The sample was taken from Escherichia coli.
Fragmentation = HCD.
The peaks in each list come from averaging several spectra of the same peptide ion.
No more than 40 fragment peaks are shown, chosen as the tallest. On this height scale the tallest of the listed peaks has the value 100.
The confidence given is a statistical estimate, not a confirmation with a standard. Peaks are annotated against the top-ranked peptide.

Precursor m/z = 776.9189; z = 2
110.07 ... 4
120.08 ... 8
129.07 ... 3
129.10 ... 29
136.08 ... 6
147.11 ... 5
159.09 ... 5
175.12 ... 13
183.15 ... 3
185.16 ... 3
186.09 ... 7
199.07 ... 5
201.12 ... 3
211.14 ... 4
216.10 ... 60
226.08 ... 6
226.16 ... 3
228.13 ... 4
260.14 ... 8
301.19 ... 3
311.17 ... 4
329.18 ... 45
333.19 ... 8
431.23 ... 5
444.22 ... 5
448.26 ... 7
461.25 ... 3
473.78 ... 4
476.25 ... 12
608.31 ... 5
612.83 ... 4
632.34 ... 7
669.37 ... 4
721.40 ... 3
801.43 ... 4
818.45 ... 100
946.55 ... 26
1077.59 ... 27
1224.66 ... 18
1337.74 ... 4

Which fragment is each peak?
y1 +R at 175.12; y4 +SQA at 461.25; y5 +F at 608.31; y6 +I at 721.40; y7 +P at 818.45; y8 +K at 946.55; y8^2+ at 473.78; y9 +M at 1077.59; y10 +F at 1224.66; y10^2+ at 612.83; y11 +L at 1337.74; y11^2+ at 669.37; b2 +TN at 216.10; b3 +L at 329.18; b4 +F at 476.25; y4-NH3 at 444.22; y7-NH3 at 801.43; b2-NH3 at 199.07; b3-H2O at 311.17; a3 at 301.19; a4 at 448.26; internal-PI-CO at 183.15; internal-PI at 211.14; internal-KP at 226.16; internal-NL at 228.13; internal-MK at 260.14; imm. F at 120.08

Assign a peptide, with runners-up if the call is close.
TNLFMKPIFSQAR
Match probability: 0.99

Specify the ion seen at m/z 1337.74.
m/z 1337.74 is labelled y11, which refers to the last 11 residues (LFMKPIFSQAR), charge 1+.